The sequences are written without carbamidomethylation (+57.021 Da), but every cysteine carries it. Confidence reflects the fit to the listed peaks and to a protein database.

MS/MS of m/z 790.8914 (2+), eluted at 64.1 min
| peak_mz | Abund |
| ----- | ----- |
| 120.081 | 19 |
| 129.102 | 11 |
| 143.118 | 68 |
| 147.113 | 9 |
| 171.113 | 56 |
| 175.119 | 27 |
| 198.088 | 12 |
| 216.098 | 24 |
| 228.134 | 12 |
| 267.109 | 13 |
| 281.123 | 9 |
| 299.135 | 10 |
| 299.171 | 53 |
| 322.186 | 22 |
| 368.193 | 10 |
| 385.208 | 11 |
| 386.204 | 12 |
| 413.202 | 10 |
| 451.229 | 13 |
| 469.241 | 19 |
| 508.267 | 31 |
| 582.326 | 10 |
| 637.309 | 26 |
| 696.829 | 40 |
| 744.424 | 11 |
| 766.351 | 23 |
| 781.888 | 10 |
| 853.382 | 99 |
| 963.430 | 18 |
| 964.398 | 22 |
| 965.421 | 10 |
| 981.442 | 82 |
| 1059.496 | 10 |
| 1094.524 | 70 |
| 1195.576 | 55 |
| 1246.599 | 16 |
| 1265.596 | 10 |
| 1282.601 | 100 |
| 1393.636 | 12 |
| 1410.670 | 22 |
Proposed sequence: AVQSTLQSEEWFR
Probability correct: 99%
PTMs: none; Elemental formula: C70H105N19O23; Explained intensity: 85%; Protein match: Neurofilament heavy polypeptide (Nefh, P19246); Location: 280-292; Precursor neutral mass: 1579.768 Da; Order taken from the database: A1-V2
Peak labels:
| m/z | ion |
|---|---|
| 175.119 | y1 |
| 322.186 | y2 |
| 508.267 | y3 |
| 637.309 | y4 |
| 766.351 | y5 |
| 853.382 | y6 |
| 981.442 | y7 |
| 1094.524 | y8 |
| 1195.576 | y9 |
| 1282.601 | y10 |
| 1410.670 | y11 |
| 171.113 | b2 |
| 299.171 | b3 |
| 386.204 | b4 |
| 963.430 | y7-H2O |
| 1393.636 | y11-NH3 |
| 696.829 | y11-H2O^2 |
| 368.193 | b4-H2O |
| 469.241 | b5-H2O |
| 582.326 | b6-H2O |
| 143.118 | a2 |
| 781.888 | parent-H2O^2 |
| 198.088 | QS-H2O internal |
| 216.098 | QS internal |
| 228.134 | VQ internal |
| 120.081 | F immonium |

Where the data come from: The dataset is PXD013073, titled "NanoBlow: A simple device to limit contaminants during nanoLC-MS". Biological source: Mus musculus. Experimental condition: material: brain tryptic digest; dose: 100 ng peptide injected. Proteins were proteolysed with trypsin. Acquisition: HCD on Q Exactive.